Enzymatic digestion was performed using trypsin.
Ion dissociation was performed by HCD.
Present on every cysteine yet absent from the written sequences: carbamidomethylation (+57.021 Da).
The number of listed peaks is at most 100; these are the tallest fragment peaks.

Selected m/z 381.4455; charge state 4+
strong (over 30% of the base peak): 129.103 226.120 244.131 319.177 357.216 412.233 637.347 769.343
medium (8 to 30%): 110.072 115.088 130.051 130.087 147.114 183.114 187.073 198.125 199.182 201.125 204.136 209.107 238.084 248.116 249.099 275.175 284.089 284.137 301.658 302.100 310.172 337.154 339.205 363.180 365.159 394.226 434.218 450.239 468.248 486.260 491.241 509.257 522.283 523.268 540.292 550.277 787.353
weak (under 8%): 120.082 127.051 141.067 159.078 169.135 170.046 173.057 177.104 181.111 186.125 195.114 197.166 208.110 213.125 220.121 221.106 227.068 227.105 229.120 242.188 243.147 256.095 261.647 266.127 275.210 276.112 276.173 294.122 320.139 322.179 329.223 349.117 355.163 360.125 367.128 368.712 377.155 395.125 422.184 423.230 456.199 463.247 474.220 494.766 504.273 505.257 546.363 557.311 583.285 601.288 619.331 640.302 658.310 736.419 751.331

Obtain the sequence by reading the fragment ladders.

The precursor ion (m/z 381.4455, charge 4+) has a neutral mass of 1521.753 Da.

The y ladder begins at 19.018 (water plus a proton) and is read from the C-terminus:
y1 147.114: +128.096 = K
y2 204.136: +57.022 = G
y3 275.175: +71.039 = A
y4 412.233: +137.058 = H
y5 540.292: +128.059 = Q
y6 637.347: +97.055 = P
y7 736.419: +99.072 = V
Going from the last y ion to the whole peptide (MH+): 786.34 = unidentified residues

Here is the b series, read from the N-terminus and starting from a proton (1.007):
b2 244.131: +243.124 = a gap, perhaps D + K, or R + S
b3 357.216: +113.085 = L/I
b4 486.260: +129.044 = E
b5 601.288: +115.028 = D
b6 658.310: +57.022 = G
b7 787.353: +129.043 = E

Result: <243.124>LEDGEVPQHAGK, incomplete where a mass is shown. Any L could be I.

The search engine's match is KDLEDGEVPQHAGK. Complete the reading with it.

KD weighs 243.122, for the gap of 243.124.
Total: 1521.742 Da calculated, 1521.753 Da from the precursor.

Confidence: firm, 99%
Fragment annotation: 147.114 -> y1 | 204.136 -> y2 | 275.175 -> y3 | 412.233 -> y4 | 540.292 -> y5 | 637.347 -> y6 | 319.177 -> y6 2+ | 736.419 -> y7 | 368.712 -> y7 2+ | 244.131 -> b2 | 357.216 -> b3 | 486.260 -> b4 | 601.288 -> b5 | 658.310 -> b6 | 787.353 -> b7 | 129.103 -> y1-H2O | 130.087 -> y1-NH3 | 186.125 -> y2-H2O | 394.226 -> y4-H2O | 523.268 -> y5-NH3 | 226.120 -> b2-H2O | 227.105 -> b2-NH3 | 339.205 -> b3-H2O | 468.248 -> b4-H2O | 640.302 -> b6-H2O | 769.343 -> b7-H2O | 329.223 -> a3 | 159.078 -> int GE-CO | 173.057 -> int DG | 187.073 -> int GE | 201.125 -> int DL-CO | 229.120 -> int DL | 266.127 -> int QH | 284.089 -> int EDG-H2O | 302.100 -> int EDG | 363.180 -> int PQH | 434.218 -> int PQHA | 491.241 -> int PQHAG | 110.072 -> imm H